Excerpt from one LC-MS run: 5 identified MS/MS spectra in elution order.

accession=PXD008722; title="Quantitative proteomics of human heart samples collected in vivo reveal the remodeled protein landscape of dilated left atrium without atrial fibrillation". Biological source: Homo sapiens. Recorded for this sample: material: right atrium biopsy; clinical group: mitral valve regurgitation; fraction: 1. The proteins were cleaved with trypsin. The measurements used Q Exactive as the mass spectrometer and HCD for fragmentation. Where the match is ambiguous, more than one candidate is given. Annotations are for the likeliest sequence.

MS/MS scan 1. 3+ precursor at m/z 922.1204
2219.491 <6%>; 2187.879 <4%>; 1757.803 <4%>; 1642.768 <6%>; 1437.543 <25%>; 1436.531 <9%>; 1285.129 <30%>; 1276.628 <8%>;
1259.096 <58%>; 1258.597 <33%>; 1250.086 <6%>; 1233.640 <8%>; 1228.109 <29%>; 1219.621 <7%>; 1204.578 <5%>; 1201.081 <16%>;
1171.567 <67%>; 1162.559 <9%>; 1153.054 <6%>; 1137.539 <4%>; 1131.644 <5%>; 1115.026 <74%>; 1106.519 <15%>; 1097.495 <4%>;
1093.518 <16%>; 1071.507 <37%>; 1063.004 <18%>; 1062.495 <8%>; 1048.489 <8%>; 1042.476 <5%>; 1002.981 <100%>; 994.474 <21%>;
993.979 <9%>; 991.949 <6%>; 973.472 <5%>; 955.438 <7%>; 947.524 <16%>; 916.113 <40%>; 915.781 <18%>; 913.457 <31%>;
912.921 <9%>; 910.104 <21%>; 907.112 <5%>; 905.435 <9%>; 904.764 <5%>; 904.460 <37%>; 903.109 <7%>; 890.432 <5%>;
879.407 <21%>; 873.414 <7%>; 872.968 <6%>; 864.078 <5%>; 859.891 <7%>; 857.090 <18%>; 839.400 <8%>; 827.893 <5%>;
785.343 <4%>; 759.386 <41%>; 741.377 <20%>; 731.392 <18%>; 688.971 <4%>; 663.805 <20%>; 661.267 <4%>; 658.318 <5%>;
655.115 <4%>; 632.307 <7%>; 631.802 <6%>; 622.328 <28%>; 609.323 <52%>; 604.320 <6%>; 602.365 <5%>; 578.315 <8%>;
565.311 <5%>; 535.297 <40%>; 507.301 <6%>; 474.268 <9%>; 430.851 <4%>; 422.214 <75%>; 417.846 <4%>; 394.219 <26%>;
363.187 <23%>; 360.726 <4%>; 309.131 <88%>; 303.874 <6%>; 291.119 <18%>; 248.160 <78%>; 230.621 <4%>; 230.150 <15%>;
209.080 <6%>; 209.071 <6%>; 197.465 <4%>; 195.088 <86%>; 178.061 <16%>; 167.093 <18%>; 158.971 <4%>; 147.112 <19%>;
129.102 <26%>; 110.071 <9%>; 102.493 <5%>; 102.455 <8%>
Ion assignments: imm. H = 110.071, y1-H2O = 129.102, y1 = 147.112, a2 = 167.093, b2 = 195.088, y2-H2O = 230.150, y2 = 248.160, b3-H2O = 291.119, b3 = 309.131, y3 = 363.187, a4 = 394.219, b4 = 422.214, y8^2 = 474.268, a5 = 507.301, b5 = 535.297, y5 = 578.315, b6-H2O = 604.320, b6 = 622.328, a7 = 731.392, b7-H2O = 741.377, b7 = 759.386, y23^3 = 857.090, precursor-H2O^3 = 915.781, precursor-NH3^3 = 916.113, y8 = 947.524, y18-H2O^2 = 993.979, y18-NH3^2 = 994.474, y18^2 = 1002.981, y19-NH3^2 = 1063.004, y19^2 = 1071.507, b20^2 = 1093.518, y20-NH3^2 = 1106.519, y20^2 = 1115.026, y21-H2O^2 = 1162.559, y21^2 = 1171.567, b22^2 = 1201.081, y22^2 = 1228.109, b23-NH3^2 = 1250.086, b23^2 = 1258.597, b23^2+i = 1259.096, y23-NH3^2 = 1276.628, y23^2 = 1285.129
Proposed sequence: GHNILSHPETQSQNSADRNVSKDTK picked at isotope +1 99%
Matched intensity: 72%
Order not shown by the fragments: G1-H2, P8-D17, R18-V20, S21-K22

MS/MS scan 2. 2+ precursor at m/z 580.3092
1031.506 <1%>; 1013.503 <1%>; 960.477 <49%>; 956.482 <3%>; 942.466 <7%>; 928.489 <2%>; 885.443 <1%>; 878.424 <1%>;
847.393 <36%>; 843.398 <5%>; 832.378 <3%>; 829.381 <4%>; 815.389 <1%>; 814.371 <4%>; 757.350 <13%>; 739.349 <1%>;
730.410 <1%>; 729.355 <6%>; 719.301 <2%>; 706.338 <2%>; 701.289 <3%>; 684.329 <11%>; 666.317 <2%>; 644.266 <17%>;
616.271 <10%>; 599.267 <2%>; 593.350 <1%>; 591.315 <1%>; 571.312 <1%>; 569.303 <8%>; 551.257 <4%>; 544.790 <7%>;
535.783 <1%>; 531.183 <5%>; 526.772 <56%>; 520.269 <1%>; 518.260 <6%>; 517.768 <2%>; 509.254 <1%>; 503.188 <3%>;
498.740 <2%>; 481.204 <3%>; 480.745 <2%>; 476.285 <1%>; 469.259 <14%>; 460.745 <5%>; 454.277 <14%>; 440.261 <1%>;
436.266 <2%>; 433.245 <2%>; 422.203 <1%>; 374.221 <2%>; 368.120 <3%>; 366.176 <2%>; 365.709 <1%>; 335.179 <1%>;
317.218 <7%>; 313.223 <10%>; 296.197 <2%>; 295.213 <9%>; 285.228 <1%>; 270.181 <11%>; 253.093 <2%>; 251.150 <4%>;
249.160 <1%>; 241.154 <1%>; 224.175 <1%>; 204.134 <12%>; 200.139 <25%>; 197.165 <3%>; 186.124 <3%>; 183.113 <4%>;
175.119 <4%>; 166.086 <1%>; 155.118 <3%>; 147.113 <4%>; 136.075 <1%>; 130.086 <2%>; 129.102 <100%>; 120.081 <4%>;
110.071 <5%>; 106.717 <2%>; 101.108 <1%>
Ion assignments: imm. K = 101.108, imm. H = 110.071, y1-H2O = 129.102, y1-NH3 = 130.086, imm. Y = 136.075, y1 = 147.113, b2-NH3 = 183.113, y2-H2O = 186.124, b2 = 200.139, y2 = 204.134, HL internal = 251.150, N[Deamidated]H internal = 253.093, a3 = 285.228, b3-H2O = 295.213, b3-NH3 = 296.197, b3 = 313.223, y3 = 317.218, N[Deamidated]HL internal = 366.176, DN[Deamidated]H internal = 368.120, b7^2 = 422.203, y4-H2O = 436.266, y4 = 454.277, b4 = 476.285, y8^2 = 480.745, DN[Deamidated]HL internal = 481.204, b9-NH3^2 = 498.740, YDN[Deamidated]H internal = 531.183, y9-H2O^2 = 535.783, y9^2 = 544.790, y5 = 569.303, b5 = 591.315, y6-H2O = 666.317, y6 = 684.329, b6 = 706.338, y7-H2O = 829.381, b7 = 843.398, y7 = 847.393, a8 = 928.489, y8-H2O = 942.466, b8 = 956.482, y8 = 960.477, b9 = 1013.503
Proposed sequence: AKLYDN[Deamidated]HLGK 99%
Mass error: +0.5 ppm
Matched intensity: 65%
Order not shown by the fragments: none

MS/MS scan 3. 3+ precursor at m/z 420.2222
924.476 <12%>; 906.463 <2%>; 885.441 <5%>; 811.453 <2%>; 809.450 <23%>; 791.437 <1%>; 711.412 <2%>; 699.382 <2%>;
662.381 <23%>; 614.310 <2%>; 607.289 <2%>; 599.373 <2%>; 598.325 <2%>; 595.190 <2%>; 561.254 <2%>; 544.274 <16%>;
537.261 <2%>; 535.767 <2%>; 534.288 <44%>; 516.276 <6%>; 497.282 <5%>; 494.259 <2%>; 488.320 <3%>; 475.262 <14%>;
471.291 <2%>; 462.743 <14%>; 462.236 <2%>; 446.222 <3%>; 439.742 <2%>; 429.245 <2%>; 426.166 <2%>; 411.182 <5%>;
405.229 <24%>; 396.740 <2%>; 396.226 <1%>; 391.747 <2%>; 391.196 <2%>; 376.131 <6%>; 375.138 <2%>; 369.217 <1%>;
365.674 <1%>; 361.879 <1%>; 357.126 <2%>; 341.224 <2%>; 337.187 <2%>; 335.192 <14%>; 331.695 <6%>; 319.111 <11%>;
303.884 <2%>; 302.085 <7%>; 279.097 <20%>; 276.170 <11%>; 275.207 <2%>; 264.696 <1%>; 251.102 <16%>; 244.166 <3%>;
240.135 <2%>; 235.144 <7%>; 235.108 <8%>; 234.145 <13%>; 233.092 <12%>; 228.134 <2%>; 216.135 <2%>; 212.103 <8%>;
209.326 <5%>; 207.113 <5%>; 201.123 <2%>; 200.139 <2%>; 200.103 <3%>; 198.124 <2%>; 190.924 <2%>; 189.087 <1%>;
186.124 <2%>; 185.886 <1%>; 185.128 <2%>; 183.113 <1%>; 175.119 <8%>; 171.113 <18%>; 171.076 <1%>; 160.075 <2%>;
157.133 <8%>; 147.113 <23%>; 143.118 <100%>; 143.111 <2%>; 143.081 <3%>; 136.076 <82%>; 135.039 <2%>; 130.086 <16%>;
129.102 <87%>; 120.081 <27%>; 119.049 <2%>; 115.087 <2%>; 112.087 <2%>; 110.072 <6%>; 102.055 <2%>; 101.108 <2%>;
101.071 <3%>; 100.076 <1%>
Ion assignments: imm. Q = 101.071, imm. K = 101.108, imm. F = 120.081, y1-H2O = 129.102, y1-NH3 = 130.086, imm. Y = 136.076, a2 = 143.118, y1 = 147.113, TS-H2O internal = 171.076, b2 = 171.113, TS internal = 189.087, AQ internal = 200.103, KA internal = 200.139, y2-H2O = 216.135, y2 = 234.145, YD-CO internal = 251.102, FK internal = 276.170, YD internal = 279.097, y6^2 = 331.695, y3 = 335.192, DFK internal = 391.196, y7-H2O^2 = 396.226, y7^2 = 405.229, YDF internal = 426.166, KAQT internal = 429.245, y4-NH3 = 446.222, b8^2 = 462.236, y8^2 = 462.743, y5-H2O = 516.276, y5 = 534.288, y9^2 = 544.274, y6 = 662.381, y7-H2O = 791.437, y7 = 809.450, y8-H2O = 906.463, y8 = 924.476
Proposed sequence: AVYDFKAQTSK picked at isotope +1 99%
Matched intensity: 75%
Order not shown by the fragments: A1-V2, A7-Q8

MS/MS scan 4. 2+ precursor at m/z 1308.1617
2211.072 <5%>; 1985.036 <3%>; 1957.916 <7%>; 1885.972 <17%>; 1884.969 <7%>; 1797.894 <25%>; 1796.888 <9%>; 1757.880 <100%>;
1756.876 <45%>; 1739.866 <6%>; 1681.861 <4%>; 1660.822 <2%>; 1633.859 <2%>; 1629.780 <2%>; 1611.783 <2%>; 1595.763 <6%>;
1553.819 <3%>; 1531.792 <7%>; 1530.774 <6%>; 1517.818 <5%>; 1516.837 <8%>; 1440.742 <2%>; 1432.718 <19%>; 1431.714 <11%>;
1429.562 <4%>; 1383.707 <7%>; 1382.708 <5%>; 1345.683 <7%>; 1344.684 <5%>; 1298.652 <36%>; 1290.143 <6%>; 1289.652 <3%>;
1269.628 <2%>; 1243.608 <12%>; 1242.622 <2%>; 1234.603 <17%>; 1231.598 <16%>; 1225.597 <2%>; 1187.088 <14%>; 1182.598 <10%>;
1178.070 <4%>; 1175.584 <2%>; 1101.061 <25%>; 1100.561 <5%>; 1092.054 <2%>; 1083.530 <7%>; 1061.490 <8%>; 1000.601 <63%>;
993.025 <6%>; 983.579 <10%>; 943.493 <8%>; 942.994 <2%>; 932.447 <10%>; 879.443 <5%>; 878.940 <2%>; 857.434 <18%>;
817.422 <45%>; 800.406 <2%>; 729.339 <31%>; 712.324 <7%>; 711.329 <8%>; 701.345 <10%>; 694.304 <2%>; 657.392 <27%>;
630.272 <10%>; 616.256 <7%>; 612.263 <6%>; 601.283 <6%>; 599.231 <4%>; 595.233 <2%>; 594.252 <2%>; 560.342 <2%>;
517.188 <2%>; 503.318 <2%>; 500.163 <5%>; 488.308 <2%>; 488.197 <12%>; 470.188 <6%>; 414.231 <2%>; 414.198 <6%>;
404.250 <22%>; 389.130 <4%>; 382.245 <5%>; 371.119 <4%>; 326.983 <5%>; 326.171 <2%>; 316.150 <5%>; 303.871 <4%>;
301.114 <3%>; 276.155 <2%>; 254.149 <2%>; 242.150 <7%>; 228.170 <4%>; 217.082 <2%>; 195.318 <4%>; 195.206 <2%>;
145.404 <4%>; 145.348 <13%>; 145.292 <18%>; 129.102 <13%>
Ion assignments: y1-H2O = 129.102, SE internal = 217.082, VK internal = 228.170, b2 = 242.150, PGV internal = 254.149, y2 = 276.155, QGD internal = 301.114, SEV internal = 316.150, PEV internal = 326.171, PGVK internal = 382.245, GDSE internal = 389.130, y3 = 404.250, b4 = 414.198, GVKE internal = 414.231, y4 = 503.318, y5 = 560.342, b6-H2O = 612.263, b6 = 630.272, y6 = 657.392, a7 = 701.345, b7-H2O = 711.329, b7 = 729.339, y7 = 817.422, b8 = 857.434, y16^2 = 878.940, y16^2+i = 879.443, y8 = 932.447, y17^2 = 942.994, y17^2+i = 943.493, y9 = 1061.490, b10 = 1083.530, y20-NH3^2 = 1092.054, y20^2 = 1100.561, y20^2+i = 1101.061, y22-NH3^2 = 1178.070, b11 = 1182.598, b23-NH3^2 = 1225.597, y11 = 1231.598, b12 = 1269.628, precursor-NH3^2 = 1298.652, y12 = 1344.684, y12+i = 1345.683, b13 = 1382.708, b13+i = 1383.707, y13 = 1431.714, y13+i = 1432.718, y14 = 1530.774, b16 = 1681.861, y16 = 1756.876, y16+i = 1757.880, b17 = 1796.888, b17+i = 1797.894, y17 = 1884.969, y17+i = 1885.972
Proposed sequence: LQGDSEVKPEVSLGLEDC[Carbamidomethyl]PGVKEK picked at isotope +2 99%
Matched intensity: 67%
Order not shown by the fragments: L1-Q2, G3-D4, S5-E6, P9-E10, G14-L15, E23-K24

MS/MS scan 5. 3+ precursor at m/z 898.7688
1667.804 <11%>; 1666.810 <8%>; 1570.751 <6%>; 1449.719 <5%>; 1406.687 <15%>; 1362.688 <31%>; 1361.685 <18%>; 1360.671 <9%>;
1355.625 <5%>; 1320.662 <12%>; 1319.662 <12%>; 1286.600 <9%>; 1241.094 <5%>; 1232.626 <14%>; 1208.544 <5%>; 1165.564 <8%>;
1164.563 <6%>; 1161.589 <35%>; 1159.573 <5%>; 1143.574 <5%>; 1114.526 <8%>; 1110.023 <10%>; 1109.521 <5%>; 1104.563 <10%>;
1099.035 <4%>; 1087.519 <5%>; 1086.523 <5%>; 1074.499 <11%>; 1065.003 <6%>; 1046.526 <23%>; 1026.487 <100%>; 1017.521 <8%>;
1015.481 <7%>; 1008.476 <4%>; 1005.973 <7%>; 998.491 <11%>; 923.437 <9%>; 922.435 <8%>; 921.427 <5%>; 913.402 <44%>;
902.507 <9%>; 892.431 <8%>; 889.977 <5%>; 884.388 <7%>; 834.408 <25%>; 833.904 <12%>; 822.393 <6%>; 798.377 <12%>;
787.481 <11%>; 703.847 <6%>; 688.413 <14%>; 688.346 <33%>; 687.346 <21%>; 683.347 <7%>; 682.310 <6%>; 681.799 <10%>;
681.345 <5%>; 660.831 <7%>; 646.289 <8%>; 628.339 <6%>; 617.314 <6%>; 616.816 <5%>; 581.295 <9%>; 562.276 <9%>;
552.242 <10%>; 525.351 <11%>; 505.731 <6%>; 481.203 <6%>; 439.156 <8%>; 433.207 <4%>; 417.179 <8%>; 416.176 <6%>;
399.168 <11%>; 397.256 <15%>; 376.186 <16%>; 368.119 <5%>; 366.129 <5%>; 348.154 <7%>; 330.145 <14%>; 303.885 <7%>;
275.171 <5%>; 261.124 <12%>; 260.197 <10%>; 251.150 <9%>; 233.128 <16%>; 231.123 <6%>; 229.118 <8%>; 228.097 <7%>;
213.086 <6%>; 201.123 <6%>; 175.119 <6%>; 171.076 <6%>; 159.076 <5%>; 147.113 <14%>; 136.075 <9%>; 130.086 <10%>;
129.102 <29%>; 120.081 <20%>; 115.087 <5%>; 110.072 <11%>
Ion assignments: imm. H = 110.072, imm. F = 120.081, y1-H2O = 129.102, y1-NH3 = 130.086, imm. Y = 136.075, y1 = 147.113, SA internal = 159.076, a2 = 201.123, b2 = 229.118, PY-CO internal = 233.128, HI internal = 251.150, y2 = 260.197, PY internal = 261.124, PYS-H2O internal = 330.145, PYS internal = 348.154, HDD internal = 368.119, b3 = 376.186, y3 = 397.256, DFVA internal = 433.207, AHDD internal = 439.156, HDDI internal = 481.203, y4 = 525.351, b10^2 = 562.276, y10^2 = 581.295, y11^2 = 616.816, y11^2+i = 617.314, b6 = 683.347, y5 = 688.413, y13^2 = 703.847, y6 = 787.481, b7 = 798.377, y15^2 = 833.904, y15^2+i = 834.408, precursor-NH3^3 = 892.431, y7 = 902.507, b8 = 913.402, a9 = 998.491, b9-H2O = 1008.476, b9 = 1026.487, y19-H2O^2 = 1065.003, y9 = 1104.563, y20^2 = 1109.521, y20^2+i = 1110.023, y10-H2O = 1143.574, y10 = 1161.589, b22-NH3^2 = 1208.544, y11 = 1232.626, b11 = 1286.600, y12 = 1319.662, y12+i = 1320.662, b12-H2O = 1355.625, y13 = 1406.687, y15 = 1666.810, y15+i = 1667.804
Proposed sequence: IDFVAHDDIPYSSAGSDDVYKHIK picked at isotope +2 99%
Matched intensity: 64%
Order not shown by the fragments: I1-D2, A5-H6, S16-D17